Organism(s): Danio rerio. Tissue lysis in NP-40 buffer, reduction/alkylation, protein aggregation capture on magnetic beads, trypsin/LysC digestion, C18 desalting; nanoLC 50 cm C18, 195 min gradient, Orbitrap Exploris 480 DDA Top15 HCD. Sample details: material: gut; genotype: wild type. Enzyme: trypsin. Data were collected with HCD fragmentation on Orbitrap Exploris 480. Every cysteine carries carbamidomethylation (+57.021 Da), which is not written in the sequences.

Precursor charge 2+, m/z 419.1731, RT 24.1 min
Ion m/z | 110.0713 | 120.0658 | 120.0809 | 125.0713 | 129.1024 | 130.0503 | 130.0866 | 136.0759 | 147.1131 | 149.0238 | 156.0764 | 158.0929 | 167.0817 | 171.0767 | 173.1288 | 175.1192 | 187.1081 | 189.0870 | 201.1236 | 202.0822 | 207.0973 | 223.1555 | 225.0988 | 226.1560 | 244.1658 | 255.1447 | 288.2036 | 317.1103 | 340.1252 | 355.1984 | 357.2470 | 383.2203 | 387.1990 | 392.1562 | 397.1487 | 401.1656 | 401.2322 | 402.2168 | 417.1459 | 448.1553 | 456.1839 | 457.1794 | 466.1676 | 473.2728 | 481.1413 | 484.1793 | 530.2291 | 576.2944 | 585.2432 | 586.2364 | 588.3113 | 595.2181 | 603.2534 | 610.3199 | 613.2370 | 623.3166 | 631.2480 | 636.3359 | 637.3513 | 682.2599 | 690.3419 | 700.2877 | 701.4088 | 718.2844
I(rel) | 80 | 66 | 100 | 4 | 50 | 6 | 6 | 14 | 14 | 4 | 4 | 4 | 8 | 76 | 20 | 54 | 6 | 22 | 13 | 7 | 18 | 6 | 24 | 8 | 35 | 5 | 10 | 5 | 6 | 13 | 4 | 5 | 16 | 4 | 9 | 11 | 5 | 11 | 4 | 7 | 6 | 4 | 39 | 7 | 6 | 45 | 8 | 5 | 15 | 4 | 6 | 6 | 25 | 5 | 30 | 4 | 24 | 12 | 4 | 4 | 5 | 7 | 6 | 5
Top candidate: HSDGSFST
Certainty: firm, 99%
PTMs: none
Molecular formula: C34H48N10O15
Monoisotopic mass: 836.3301 Da
Explained intensity: 46%
Bond coverage: 7 of 7
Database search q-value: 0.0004
Residues the ladder does not order: none
Fragment assignments: 120.0658 y1, 207.0973 y2, 700.2877 y7, 225.0988 b2, 340.1252 b3, 397.1487 b4, 484.1793 b5, 631.2480 b6, 718.2844 b7, 189.0870 y2-18, 682.2599 y7-18, 466.1676 b5-18, 456.1839 a5, 603.2534 a6, 110.0713 imm. H, 120.0809 imm. F